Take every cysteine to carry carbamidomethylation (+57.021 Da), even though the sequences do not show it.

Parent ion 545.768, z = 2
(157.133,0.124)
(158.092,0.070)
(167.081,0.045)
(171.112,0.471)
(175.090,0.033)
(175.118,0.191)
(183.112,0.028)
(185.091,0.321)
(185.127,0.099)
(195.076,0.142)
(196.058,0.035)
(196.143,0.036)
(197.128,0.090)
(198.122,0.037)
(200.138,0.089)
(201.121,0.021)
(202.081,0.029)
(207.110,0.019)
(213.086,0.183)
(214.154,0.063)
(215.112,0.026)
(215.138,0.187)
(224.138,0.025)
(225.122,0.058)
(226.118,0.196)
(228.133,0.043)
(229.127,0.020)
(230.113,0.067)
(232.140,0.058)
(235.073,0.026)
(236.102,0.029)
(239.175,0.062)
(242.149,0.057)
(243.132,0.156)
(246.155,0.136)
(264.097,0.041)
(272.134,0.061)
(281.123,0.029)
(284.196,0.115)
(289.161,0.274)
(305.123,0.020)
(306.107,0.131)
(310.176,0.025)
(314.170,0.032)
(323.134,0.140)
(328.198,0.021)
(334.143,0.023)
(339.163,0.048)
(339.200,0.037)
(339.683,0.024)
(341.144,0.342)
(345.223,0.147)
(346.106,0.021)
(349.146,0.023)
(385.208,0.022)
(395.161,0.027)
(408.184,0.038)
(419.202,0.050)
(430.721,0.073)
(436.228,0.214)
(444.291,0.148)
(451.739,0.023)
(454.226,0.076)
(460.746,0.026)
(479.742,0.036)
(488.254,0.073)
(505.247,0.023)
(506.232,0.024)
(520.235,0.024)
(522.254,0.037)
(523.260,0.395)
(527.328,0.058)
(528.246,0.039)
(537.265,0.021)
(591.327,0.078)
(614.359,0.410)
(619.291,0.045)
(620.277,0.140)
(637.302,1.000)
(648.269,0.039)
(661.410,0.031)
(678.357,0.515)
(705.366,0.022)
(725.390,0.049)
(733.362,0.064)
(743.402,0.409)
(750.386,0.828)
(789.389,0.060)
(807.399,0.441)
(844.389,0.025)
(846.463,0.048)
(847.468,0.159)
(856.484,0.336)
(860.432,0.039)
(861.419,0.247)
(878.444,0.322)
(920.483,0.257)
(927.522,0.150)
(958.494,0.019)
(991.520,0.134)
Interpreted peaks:
y(1)-NH3 158.092
y(1) 175.118
a(2) 185.091
b(2)-H2O 195.076
int(PQ-CO) 198.122
int(LN-CO) 200.138
int(NS) 202.081
b(2) 213.086
int(QL-CO) 214.154
y(2)-NH3 215.112
int(PQ) 226.118
int(LN) 228.133
y(2) 232.140
int(QL) 242.149
y(3)-NH3 272.134
y(3) 289.161
b(3)-H2O 323.134
int(PQL) 339.200
b(3) 341.144
int(NSF) 349.146
y(4)-NH3 419.202
y(8)-H2O^2+ 430.721
y(4) 436.228
b(4) 454.226
y(9)-NH3^2+ 479.742
y(9)^2+ 488.254
y(5)-H2O 505.247
y(5)-NH3 506.232
y(5) 523.260
y(6)-H2O 619.291
y(6)-NH3 620.277
y(6) 637.302
y(7)-NH3 733.362
y(7) 750.386
y(8)-H2O 860.432
y(8)-NH3 861.419
y(8) 878.444
Match: DPQLNSFGGR
How sure: 99%
Other candidates: none
Modifications: none | Chemical formula: C46H71N15O16 | Share of listed intensity explained: 50% | Backbone bonds with an ion: 9 of 9 | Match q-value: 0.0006 | Observed mass: 1089.521 Da

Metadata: The protease here was trypsin. Data were collected on Q Exactive.